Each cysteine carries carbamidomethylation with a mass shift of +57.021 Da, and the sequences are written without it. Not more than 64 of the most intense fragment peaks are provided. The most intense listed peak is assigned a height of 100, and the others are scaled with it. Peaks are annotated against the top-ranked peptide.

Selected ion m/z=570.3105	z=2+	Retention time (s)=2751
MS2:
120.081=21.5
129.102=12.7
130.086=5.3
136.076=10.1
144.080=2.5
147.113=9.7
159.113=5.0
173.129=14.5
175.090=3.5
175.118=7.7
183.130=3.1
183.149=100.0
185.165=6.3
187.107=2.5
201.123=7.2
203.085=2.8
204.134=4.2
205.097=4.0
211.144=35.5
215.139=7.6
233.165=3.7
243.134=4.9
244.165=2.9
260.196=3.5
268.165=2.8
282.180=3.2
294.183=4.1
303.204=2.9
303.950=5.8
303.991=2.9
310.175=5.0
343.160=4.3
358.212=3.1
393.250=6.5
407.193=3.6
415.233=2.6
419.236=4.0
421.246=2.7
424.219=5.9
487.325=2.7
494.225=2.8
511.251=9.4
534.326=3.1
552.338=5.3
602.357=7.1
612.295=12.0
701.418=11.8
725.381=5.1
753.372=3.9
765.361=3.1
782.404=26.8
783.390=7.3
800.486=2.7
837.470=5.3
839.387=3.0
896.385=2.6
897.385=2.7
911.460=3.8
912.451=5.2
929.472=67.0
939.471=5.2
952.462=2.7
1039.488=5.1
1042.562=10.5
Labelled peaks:
y1 +K 147.11
y2 +Y 310.18
y3 +N 424.22
y4 +S 511.25
y5 +T 612.30
y6 +L 725.38
y7 +G 782.40
y8 +F 929.47
y9 +I 1042.56
b2 +PI 211.14
b3 +F 358.21
b4 +G 415.23
y1-H2O 129.10
y1-NH3 130.09
y3-NH3 407.19
y4-NH3 494.23
y8-H2O 911.46
y8-NH3 912.45
a2 183.15
int FG 205.10
int LT 215.14
F immonium 120.08
Y immonium 136.08
Possible peptides: {"PIFGLTSNYK": "99%"}
Theoretical neutral mass: 1138.6023 Da
Error: +3.7 ppm
Share of listed intensity explained: 66%
Bond coverage: 9 of 9
From protein: Protein IWS1 homolog (IWS1, Q96ST2)
Protein positions: 688-697
Species: Homo sapiens
Order not fixed by the main ion series: none

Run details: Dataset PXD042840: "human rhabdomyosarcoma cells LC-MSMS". The sample derives from Homo sapiens. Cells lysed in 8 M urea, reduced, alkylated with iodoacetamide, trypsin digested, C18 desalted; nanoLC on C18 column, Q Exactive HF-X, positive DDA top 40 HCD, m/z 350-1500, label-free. Sample conditions: strain: RD cell line; EV-A71 strain H; material: cells; medium: DMEM with 2% FBS; treatment: EV-A71 infection + Pien Tze Huang; dose: 20 µg/mL Pien Tze Huang; MOI 0.01; time: 24 h. The proteins had been digested by trypsin. The data were collected using HCD fragmentation.